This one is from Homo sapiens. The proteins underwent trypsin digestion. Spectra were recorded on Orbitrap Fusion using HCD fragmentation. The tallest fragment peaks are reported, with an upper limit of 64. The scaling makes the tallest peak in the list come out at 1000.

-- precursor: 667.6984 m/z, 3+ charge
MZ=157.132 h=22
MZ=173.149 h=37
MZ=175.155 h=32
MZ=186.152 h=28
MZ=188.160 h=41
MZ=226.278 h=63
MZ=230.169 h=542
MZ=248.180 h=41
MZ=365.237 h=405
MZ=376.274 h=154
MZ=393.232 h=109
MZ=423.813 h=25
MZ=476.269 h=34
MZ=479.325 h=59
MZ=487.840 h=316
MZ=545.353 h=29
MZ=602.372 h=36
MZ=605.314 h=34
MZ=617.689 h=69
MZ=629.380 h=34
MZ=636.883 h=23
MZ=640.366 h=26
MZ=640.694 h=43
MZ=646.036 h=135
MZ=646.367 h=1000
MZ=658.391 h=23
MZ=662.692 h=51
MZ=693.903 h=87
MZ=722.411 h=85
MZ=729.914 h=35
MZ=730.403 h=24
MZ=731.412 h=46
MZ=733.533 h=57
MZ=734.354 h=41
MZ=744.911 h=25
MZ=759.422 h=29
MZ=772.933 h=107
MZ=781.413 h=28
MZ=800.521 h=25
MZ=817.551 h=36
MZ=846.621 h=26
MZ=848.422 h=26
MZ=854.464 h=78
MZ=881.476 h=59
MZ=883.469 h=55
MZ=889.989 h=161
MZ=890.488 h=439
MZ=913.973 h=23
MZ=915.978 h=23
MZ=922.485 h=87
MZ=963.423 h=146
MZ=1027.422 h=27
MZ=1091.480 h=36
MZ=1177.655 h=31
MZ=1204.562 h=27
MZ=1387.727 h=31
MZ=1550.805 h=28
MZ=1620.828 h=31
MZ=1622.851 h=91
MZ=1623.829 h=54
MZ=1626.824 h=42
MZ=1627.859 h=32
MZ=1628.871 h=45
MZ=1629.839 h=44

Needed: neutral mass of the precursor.
M = (m/z − 1.00728) × 3 = 2000.073 Da.

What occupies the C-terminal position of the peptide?
Lysine [K].

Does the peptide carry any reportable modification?
Yes: a TMT 6/10/11-plex tag on the N-terminus, oxidation on M2, a TMT 6/10/11-plex tag on K9 and a TMT 6/10/11-plex tag on K10.

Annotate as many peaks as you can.
376.274,y1 +K[+229.1629]
733.533,y2 +K[+229.1629]
846.621,y3 +L
423.813,y3(2+)
487.840,y4(2+) +Q
545.353,y5(2+) +D
602.372,y6(2+) +N
731.412,y8(2+) +EE
393.232,b1 +[+229.1629]-Y
1027.422,b6
479.325,y4-17(2+)
658.391,y7-17(2+)
722.411,y8-18(2+)
476.269,b2-64
605.314,b3-64
734.354,b4-64
963.423,b6-64
1091.480,b7-64
1204.562,b8-64
365.237,a1
646.367,parent-64(3+)
230.169,cleaved tag

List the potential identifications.
[+229.1629]-YM[+15.9949]EENDQLK[+229.1629]K[+229.1629] (very likely)